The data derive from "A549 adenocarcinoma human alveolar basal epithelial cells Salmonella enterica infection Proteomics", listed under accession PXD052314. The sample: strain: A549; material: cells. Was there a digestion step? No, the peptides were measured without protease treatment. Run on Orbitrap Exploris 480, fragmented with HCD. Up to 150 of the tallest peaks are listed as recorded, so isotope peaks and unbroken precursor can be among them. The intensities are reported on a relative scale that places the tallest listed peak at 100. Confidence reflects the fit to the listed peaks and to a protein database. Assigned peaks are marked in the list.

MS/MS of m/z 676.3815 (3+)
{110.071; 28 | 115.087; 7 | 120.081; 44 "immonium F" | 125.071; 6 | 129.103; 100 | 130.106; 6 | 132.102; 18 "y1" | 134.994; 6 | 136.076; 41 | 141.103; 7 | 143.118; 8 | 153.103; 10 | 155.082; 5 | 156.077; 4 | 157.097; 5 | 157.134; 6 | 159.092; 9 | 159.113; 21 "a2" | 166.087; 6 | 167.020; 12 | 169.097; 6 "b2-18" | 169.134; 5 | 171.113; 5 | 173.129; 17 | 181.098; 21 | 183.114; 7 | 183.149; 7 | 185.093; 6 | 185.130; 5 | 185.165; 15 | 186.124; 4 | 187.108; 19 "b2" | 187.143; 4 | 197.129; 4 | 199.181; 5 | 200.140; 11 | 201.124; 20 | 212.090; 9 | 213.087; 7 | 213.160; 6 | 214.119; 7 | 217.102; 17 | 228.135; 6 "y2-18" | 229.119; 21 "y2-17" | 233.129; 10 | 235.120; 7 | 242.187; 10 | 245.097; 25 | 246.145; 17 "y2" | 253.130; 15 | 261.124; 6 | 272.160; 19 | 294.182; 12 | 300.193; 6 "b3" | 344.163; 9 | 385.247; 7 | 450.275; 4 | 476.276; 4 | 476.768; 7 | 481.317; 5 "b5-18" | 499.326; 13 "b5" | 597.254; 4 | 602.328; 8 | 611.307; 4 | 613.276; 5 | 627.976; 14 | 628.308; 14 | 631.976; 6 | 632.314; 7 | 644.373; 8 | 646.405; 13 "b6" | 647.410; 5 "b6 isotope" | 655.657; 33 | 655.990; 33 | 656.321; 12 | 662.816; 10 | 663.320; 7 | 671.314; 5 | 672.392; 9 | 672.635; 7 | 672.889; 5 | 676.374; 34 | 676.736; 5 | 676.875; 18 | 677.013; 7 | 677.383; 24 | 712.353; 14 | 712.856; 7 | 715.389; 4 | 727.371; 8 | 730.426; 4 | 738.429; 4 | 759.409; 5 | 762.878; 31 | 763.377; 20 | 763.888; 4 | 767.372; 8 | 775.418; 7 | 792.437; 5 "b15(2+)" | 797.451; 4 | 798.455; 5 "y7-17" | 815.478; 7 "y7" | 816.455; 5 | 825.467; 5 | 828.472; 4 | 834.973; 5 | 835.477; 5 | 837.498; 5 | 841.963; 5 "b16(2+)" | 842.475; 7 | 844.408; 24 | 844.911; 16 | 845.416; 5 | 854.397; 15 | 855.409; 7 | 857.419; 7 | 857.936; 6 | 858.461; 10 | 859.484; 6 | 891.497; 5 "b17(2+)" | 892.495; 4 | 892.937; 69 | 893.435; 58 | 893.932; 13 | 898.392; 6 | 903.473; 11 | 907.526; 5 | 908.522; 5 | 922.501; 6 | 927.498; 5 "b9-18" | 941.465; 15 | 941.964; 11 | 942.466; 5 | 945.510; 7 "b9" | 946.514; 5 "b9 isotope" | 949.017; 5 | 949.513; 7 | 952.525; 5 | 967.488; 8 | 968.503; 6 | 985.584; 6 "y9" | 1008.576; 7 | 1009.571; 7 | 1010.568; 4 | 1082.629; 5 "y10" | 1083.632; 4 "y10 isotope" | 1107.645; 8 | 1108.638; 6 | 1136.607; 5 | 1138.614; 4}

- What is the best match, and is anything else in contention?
  SVLKAFPDSPGLNRTVVNI
Reliability: 0.99

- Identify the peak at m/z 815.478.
  The ion at m/z 815.478 is y7, corresponding to the last 7 residues (NRTVVNI), charge 1+.

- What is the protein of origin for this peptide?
  Sepiapterin reductase (SPR, P35270, Homo sapiens), residues 137 to 155.